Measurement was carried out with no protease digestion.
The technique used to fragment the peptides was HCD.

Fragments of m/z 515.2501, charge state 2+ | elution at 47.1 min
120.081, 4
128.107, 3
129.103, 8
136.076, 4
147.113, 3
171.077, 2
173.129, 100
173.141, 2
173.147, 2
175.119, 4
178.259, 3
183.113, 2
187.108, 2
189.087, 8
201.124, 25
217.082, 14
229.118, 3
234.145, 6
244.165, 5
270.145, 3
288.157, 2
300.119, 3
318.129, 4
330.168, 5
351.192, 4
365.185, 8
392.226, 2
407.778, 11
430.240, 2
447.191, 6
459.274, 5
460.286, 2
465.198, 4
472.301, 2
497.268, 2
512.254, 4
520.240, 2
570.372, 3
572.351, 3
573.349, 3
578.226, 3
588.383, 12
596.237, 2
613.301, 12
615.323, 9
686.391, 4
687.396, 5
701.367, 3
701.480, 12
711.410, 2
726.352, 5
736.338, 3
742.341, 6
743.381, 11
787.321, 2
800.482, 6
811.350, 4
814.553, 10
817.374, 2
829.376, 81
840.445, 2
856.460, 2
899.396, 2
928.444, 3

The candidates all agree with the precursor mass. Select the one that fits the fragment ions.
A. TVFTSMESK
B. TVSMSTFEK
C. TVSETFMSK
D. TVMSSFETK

C fits best. The b and y ions that match come to 5 for A, 6 for B, 10 for C and 4 for D.

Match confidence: very high, 99%
Ion assignments:
- 120.081: immonium F
- 129.103: y1-18
- 147.113: y1
- 173.129: a2
- 183.113: b2-18
- 187.108: VS internal
- 189.087: SE-28 internal
- 201.124: b2
- 217.082: SE internal
- 234.145: y2
- 270.145: b3-18
- 288.157: b3
- 300.119: SET-18 internal
- 318.129: SET internal
- 365.185: y3
- 465.198: SETF internal
- 512.254: y4
- 613.301: y5
- 742.341: y6
- 829.376: y7
- 928.444: y8